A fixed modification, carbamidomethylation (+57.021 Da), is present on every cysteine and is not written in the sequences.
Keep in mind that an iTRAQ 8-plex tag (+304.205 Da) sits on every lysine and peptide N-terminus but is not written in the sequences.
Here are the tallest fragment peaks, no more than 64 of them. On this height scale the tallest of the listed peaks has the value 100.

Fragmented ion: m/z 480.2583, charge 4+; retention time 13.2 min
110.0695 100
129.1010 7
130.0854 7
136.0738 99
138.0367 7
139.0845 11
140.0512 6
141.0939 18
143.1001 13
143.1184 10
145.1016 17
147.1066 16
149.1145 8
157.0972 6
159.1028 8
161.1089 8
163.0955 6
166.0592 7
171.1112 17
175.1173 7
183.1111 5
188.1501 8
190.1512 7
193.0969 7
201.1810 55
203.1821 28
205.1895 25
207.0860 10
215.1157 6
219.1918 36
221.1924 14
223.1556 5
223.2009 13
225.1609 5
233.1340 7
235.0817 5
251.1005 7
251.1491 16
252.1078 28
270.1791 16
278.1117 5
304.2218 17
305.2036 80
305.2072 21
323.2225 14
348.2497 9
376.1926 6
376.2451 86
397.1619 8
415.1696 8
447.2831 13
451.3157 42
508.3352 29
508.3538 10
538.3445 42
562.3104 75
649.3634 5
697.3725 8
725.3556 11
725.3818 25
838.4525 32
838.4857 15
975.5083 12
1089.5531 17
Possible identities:
1. AADYLHNYQSK - very strong
PTMs: only the fixed ones
Mass error: -8.6 ppm
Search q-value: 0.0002
Species: Arachis hypogaea
Precursor neutral mass: 1917.004 Da
Order not shown by the fragments: Y8-Q9
Fragment annotation:
110.0695 100 imm H
129.1010 7 unknown
130.0854 7 unknown
136.0738 99 imm Y
138.0367 7 unknown
139.0845 11 unknown
140.0512 6 unknown
141.0939 18 unknown
143.1001 13 unknown
143.1184 10 unknown
145.1016 17 unknown
147.1066 16 unknown
149.1145 8 unknown
157.0972 6 unknown
159.1028 8 unknown
161.1089 8 unknown
163.0955 6 unknown
166.0592 7 unknown
171.1112 17 unknown
175.1173 7 unknown
183.1111 5 unknown
188.1501 8 unknown
190.1512 7 unknown
193.0969 7 unknown
201.1810 55 unknown
203.1821 28 unknown
205.1895 25 unknown
207.0860 10 unknown
215.1157 6 unknown
219.1918 36 unknown
221.1924 14 unknown
223.1556 5 int(LH-CO)
223.2009 13 unknown
225.1609 5 unknown
233.1340 7 unknown
235.0817 5 unknown
251.1005 7 unknown
251.1491 16 int(LH)
252.1078 28 int(HN)
270.1791 16 unknown
278.1117 5 int(NY)
304.2218 17 unknown
305.2036 80 unknown
305.2072 21 cleaved tag
323.2225 14 unknown
348.2497 9 a1
376.1926 6 unknown
376.2451 86 b1
397.1619 8 unknown
415.1696 8 int(HNY)
447.2831 13 b2
451.3157 42 y1
508.3352 29 unknown
508.3538 10 unknown
538.3445 42 y2
562.3104 75 b3
649.3634 5 y3-NH3
697.3725 8 a4
725.3556 11 b10-H2O++
725.3818 25 b4
838.4525 32 b5
838.4857 15 unknown
975.5083 12 b6
1089.5531 17 b7

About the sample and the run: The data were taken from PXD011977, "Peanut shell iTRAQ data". The specimen is from Arachis hypogaea. Sample conditions: run type: fraction series; material: shell; extract: high-pH reversed-phase peptide fraction; itraq channels: mixed treatment conditions. Proteins were proteolysed with trypsin. The data come from TripleTOF 5600.